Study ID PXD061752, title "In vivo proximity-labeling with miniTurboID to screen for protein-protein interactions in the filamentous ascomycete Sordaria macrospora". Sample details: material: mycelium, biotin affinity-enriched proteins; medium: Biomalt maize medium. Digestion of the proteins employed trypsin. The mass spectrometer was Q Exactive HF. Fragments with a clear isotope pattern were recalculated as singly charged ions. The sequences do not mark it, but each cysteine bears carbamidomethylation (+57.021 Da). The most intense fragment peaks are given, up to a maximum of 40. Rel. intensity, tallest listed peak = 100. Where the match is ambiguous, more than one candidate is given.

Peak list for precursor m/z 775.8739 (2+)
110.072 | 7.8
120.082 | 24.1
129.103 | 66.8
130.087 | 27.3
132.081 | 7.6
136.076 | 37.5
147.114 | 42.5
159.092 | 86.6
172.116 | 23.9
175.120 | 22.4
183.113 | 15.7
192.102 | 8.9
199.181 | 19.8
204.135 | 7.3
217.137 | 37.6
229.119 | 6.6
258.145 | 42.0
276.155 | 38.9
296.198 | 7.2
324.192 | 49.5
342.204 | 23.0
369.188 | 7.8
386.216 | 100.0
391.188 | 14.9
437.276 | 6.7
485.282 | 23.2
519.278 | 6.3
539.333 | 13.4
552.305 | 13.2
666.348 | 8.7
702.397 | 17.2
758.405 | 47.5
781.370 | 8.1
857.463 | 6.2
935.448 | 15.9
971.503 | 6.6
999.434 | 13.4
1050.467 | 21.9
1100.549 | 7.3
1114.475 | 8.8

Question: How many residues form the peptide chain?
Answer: It has 13 residues.

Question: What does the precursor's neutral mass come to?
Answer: 1549.733 Da, obtained as 2 × (m/z − 1.00728).

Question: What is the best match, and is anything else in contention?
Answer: [-17.0265]-QVLLDAM[+15.9949]DFKDEK
Confidence: 99%

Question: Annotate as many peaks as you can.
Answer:
120.082 imm F
129.103 y(1)-H2O
130.087 y(1)-NH3
147.114 y(1)
183.113 a(2)
258.145 y(2)-H2O
276.155 y(2)
296.198 a(3)
324.192 b(3)
342.204 int. LLD
391.188 y(3)
437.276 b(4)
519.278 y(4)
552.305 b(5)
666.348 y(5)
781.370 y(6)
935.448 y(8)-CH4SO
999.434 y(8)
1114.475 y(9)

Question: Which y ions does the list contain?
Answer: y1, y2, y3, y4, y5, y6, y8 and y9.

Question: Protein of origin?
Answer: Actin cytoskeleton-regulatory complex protein PAN1 (SMACR_05347, A0A8S8ZSI4), residues 681 to 693.

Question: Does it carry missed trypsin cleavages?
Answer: After K10; 1 in total.

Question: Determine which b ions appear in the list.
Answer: b3, b4 and b5.